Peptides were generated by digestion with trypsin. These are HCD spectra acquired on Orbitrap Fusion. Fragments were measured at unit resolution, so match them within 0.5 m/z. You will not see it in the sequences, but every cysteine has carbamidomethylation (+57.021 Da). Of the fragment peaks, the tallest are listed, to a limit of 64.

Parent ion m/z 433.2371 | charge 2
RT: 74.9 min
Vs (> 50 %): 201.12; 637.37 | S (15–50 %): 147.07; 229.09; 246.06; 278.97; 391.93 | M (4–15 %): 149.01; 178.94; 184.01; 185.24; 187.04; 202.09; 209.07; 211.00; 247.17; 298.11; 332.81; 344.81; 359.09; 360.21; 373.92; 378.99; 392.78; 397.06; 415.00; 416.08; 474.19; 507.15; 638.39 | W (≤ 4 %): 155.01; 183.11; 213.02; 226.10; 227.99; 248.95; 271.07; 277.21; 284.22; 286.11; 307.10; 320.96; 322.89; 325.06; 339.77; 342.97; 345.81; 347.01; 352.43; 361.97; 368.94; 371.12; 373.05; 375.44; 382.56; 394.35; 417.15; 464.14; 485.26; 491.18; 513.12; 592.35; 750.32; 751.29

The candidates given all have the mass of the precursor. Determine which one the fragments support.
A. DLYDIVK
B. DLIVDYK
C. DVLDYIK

Answer: A

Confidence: 99%
Matched peaks:
147.07 → y1 +K
246.06 → y2 +V
359.09 → y3 +I
474.19 → y4 +D
637.37 → y5 +Y
750.32 → y6 +L
229.09 → b2 +DL
391.93 → b3 +Y
507.15 → b4 +D
211.00 → b2-H2O
201.12 → a2
392.78 → b3 isotope
638.39 → y5 isotope